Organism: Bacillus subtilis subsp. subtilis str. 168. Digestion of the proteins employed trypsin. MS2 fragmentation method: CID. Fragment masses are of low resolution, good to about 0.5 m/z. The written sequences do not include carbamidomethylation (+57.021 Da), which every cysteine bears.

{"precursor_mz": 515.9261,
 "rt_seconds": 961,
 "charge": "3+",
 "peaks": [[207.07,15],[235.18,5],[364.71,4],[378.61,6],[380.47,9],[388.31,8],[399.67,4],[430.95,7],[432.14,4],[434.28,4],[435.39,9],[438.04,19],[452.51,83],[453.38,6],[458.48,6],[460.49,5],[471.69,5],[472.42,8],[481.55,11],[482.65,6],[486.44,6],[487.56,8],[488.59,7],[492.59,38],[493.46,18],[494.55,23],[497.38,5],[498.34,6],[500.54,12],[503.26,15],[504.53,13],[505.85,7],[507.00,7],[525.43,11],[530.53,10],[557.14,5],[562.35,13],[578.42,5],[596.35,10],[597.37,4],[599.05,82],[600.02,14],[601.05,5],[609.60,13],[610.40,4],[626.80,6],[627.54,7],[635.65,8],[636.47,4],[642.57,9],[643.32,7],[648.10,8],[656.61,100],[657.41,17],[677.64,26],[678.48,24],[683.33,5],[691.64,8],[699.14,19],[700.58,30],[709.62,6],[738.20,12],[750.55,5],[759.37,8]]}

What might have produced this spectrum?
AYDHRILDQSAEK
P(correct): 99%

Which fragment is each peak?
ion	m/z
y4	434.28
y5	562.35
y8 2+	452.51
y9 2+	530.53
y10 2+	599.05
y11 2+	656.61
y11 3+	438.04
y12 2+	738.20
b2	235.18
b7 2+	435.39
b12 2+	700.58
a2	207.07
y12 3+ or b8 2+	492.59